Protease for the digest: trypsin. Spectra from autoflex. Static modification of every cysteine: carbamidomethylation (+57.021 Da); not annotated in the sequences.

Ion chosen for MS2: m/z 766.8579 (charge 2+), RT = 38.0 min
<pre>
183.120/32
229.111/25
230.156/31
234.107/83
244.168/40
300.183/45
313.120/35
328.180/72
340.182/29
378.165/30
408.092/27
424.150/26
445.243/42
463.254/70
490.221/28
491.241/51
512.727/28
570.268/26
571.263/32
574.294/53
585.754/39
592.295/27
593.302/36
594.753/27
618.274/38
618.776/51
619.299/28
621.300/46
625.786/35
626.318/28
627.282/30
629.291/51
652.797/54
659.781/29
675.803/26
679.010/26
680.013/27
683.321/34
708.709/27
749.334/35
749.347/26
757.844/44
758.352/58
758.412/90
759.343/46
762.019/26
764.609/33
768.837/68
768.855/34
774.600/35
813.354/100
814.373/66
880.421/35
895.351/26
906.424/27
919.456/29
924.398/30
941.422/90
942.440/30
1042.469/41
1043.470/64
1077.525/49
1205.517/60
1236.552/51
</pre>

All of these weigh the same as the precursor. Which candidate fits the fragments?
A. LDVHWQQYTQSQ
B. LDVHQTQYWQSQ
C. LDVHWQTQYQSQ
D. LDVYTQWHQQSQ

D, that is, LDVYTQWHQQSQ.

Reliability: 0.99
Labelled peaks:
* 234.107 = y(2)
* 490.221 = y(4)
* 627.282 = y(5)
* 813.354 = y(6)
* 941.422 = y(7)
* 1042.469 = y(8)
* 1205.517 = y(9)
* 652.797 = y(10)^2
* 229.111 = b(2)
* 328.180 = b(3)
* 491.241 = b(4)
* 592.295 = b(5)
* 906.424 = b(7)
* 1043.470 = b(8)
* 924.398 = y(7)-NH3
* 512.727 = y(8)-H2O^2
* 594.753 = y(9)-NH3^2
* 574.294 = b(5)-H2O
* 300.183 = a(3)
* 463.254 = a(4)
* 757.844 = p-H2O^2
* 758.352 = p-NH3^2
* 378.165 = internal DVY